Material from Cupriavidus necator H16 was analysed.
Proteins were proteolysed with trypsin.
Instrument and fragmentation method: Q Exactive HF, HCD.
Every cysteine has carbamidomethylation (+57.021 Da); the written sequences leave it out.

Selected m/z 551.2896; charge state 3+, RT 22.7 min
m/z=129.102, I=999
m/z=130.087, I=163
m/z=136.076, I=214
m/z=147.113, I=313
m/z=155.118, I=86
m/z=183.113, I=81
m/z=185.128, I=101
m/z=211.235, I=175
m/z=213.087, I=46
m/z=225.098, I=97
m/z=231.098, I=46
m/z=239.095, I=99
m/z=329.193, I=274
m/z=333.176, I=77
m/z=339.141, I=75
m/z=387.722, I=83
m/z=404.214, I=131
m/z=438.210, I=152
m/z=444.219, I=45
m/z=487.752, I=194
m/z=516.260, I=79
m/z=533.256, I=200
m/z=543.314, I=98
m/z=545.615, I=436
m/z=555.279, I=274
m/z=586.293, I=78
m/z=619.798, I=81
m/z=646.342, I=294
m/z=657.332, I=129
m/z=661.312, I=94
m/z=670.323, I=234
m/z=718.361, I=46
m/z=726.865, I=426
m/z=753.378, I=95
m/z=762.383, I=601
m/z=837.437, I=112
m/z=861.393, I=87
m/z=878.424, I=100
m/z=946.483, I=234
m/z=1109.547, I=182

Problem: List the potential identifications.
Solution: KALTEYGDKLEAGEK
Probability: 99%

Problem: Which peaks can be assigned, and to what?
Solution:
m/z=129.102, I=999 [y1-H2O]
m/z=130.087, I=163 [y1-NH3]
m/z=136.076, I=214 [imm. Y]
m/z=147.113, I=313 [y1]
m/z=155.118, I=86 [unknown]
m/z=183.113, I=81 [b2-NH3]
m/z=185.128, I=101 [internal-AL]
m/z=211.235, I=175 [unknown]
m/z=213.087, I=46 [internal-TE-H2O]
m/z=225.098, I=97 [unknown]
m/z=231.098, I=46 [internal-TE]
m/z=239.095, I=99 [unknown]
m/z=329.193, I=274 [unknown]
m/z=333.176, I=77 [y3]
m/z=339.141, I=75 [unknown]
m/z=387.722, I=83 [y7++]
m/z=404.214, I=131 [y4]
m/z=438.210, I=152 [unknown]
m/z=444.219, I=45 [unknown]
m/z=487.752, I=194 [unknown]
m/z=516.260, I=79 [unknown]
m/z=533.256, I=200 [y5]
m/z=543.314, I=98 [b5]
m/z=545.615, I=436 [precursor-NH3+++]
m/z=555.279, I=274 [y10++]
m/z=586.293, I=78 [unknown]
m/z=619.798, I=81 [y11++]
m/z=646.342, I=294 [y6]
m/z=657.332, I=129 [unknown]
m/z=661.312, I=94 [y12-H2O++]
m/z=670.323, I=234 [y12++]
m/z=718.361, I=46 [unknown]
m/z=726.865, I=426 [y13++]
m/z=753.378, I=95 [b14++]
m/z=762.383, I=601 [y14++]
m/z=837.437, I=112 [unknown]
m/z=861.393, I=87 [b8-NH3]
m/z=878.424, I=100 [b8]
m/z=946.483, I=234 [y9]
m/z=1109.547, I=182 [y10]

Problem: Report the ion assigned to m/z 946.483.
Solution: m/z 946.483, ion y9, the last 9 residues (GDKLEAGEK), charge 1+.